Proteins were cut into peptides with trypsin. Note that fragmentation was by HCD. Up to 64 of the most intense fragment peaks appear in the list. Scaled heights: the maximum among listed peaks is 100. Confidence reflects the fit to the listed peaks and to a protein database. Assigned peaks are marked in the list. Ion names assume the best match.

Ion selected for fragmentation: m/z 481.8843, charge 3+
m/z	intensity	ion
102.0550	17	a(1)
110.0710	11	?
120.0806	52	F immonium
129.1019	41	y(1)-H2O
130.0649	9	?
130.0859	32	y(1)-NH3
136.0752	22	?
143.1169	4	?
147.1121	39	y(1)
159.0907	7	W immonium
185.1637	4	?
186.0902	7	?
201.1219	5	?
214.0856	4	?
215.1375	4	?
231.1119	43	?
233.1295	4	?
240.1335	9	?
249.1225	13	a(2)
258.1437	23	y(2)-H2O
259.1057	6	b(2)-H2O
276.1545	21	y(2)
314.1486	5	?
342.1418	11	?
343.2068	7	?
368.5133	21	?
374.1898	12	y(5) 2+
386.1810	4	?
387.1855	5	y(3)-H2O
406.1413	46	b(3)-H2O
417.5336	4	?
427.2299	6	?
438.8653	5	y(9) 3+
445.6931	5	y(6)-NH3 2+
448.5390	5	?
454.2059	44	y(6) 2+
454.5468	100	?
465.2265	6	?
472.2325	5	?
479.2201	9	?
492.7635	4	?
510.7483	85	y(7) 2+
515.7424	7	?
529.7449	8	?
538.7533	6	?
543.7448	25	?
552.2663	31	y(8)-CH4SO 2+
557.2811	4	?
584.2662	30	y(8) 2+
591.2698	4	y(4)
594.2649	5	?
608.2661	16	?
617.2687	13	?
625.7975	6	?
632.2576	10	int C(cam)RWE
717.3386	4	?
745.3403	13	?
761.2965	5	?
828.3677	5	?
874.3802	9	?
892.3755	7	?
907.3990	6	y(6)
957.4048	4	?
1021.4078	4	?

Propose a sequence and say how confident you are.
{"EFM(ox)LC(cam)RWEEK": 0.99}